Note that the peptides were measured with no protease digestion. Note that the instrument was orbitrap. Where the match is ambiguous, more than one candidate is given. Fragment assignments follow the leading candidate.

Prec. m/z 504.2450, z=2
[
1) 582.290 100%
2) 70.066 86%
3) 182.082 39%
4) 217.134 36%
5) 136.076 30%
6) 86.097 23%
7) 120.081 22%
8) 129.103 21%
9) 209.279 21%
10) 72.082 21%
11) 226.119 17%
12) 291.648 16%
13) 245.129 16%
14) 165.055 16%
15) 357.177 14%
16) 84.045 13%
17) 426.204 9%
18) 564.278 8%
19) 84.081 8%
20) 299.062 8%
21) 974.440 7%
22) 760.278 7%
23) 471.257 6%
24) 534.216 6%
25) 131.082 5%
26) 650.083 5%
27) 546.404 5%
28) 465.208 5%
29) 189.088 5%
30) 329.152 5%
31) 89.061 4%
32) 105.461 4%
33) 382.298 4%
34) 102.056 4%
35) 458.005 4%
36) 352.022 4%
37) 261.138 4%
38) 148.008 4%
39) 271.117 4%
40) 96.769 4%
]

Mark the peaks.
182.082  y1
329.152  y2
426.204  y3
357.177  b4
582.290  b6
564.278  b6-H2O
217.134  int(PF-CO)
226.119  int(PQ)
245.129  int(PF)
70.066  Imm-P
84.045  Imm-Q-NH3
120.081  Imm-F
136.076  Imm-Y

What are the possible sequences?
TPASPQPFY, 98%